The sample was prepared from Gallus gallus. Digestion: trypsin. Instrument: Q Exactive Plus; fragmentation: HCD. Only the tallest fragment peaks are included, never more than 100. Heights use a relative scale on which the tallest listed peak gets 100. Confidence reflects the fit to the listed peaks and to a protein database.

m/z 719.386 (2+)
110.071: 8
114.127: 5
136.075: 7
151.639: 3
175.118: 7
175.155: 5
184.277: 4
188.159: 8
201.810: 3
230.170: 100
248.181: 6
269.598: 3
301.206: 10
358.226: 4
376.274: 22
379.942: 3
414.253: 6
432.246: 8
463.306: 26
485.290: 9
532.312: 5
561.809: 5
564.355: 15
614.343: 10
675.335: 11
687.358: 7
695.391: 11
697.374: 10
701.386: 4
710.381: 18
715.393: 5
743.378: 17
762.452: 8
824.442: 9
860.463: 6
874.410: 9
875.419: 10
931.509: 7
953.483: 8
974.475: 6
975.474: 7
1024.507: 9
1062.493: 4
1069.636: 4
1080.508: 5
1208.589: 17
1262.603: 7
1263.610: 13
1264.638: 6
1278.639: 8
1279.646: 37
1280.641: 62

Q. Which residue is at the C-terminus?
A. Lysine, K.

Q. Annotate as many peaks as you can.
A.
y1+: 376.274
y2+: 463.306
y3+: 564.355
y4+: 695.391
y5+: 824.442
y6+: 953.483
y7+: 1024.507
b2+: 414.253
b3+: 485.290
b4+: 614.343
b5+: 743.378
b6+: 874.410
b7+: 975.474
b8+: 1062.493
prec-H2O++: 710.381
tag ion: 230.170
b6+ isotope: 875.419

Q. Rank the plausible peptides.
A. [+229.1629]-PSAEEMTSK[+229.1629] - 99%

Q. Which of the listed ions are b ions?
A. b2, b3, b4, b5, b6, b7 and b8.

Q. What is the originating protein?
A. type I protein arginine methyltransferase (prmt1, A0A292SXQ0), residues 40 to 48.